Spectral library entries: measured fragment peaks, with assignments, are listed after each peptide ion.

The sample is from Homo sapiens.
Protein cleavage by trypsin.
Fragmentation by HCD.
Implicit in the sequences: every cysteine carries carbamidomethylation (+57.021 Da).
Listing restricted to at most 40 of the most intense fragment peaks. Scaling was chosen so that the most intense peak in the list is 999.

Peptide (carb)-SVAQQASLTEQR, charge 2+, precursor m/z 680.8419
add_peak(187.107, 97)
add_peak(200.102, 220) AQ internal
add_peak(212.102, 641) b2-18
add_peak(230.113, 521) b2
add_peak(240.097, 84)
add_peak(257.123, 143) QQ internal
add_peak(299.170, 88) VAQ internal
add_peak(301.150, 592) b3
add_peak(303.177, 253) y2
add_peak(311.134, 101)
add_peak(328.160, 137) AQQ internal
add_peak(343.208, 557)
add_peak(429.208, 106) b4
add_peak(432.219, 204) y3
add_peak(517.270, 122)
add_peak(521.766, 180) y9-18^2+
add_peak(533.266, 481) y4
add_peak(557.267, 126) b5
add_peak(578.802, 67)
add_peak(579.301, 67)
add_peak(601.307, 177)
add_peak(628.302, 191) b6
add_peak(637.444, 89)
add_peak(646.349, 270) y5
add_peak(648.860, 96)
add_peak(658.819, 143)
add_peak(671.804, 124)
add_peak(672.323, 72) precursor-17^2+
add_peak(733.381, 862) y6
add_peak(804.418, 999) y7
add_peak(859.405, 74)
add_peak(914.467, 95) y8-18
add_peak(915.451, 181) y8-17
add_peak(932.476, 896) y8
add_peak(1017.438, 360)
add_peak(1043.511, 188) y9-17
add_peak(1060.534, 509) y9
add_peak(1131.572, 242) y10
add_peak(1156.591, 210)
add_peak(1257.641, 222)
Confidence: confident

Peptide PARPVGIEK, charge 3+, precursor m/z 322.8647
add_peak(102.056, 579) immonium E
add_peak(112.088, 83) immonium R-17
add_peak(120.082, 319)
add_peak(129.103, 999) y1-18
add_peak(130.087, 963) y1-17
add_peak(141.103, 172) a2
add_peak(143.119, 191) GI-28 internal
add_peak(147.114, 658) y1
add_peak(169.135, 106)
add_peak(171.114, 91) GI internal
add_peak(175.120, 155)
add_peak(197.633, 91)
add_peak(204.136, 99)
add_peak(211.121, 271)
add_peak(219.151, 83)
add_peak(223.109, 87)
add_peak(228.147, 159) AR internal
add_peak(240.136, 215)
add_peak(247.168, 271)
add_peak(258.146, 411) y2-18
add_peak(276.157, 176) y2
add_peak(289.676, 150) b6^2+
add_peak(308.174, 96) b3-17
add_peak(325.200, 158) b3
add_peak(332.220, 172)
add_peak(396.274, 118)
add_peak(405.225, 81) b4-17
add_peak(435.266, 766) y8^2+
add_peak(446.263, 141) y4
add_peak(481.292, 378)
add_peak(550.350, 92) a6
add_peak(566.380, 402)
add_peak(578.344, 952) b6
add_peak(594.375, 341)
add_peak(642.384, 88) y6
add_peak(663.434, 260) a7
add_peak(691.427, 186) b7
add_peak(695.422, 231)
add_peak(723.419, 282)
add_peak(741.428, 71)
Confidence: confident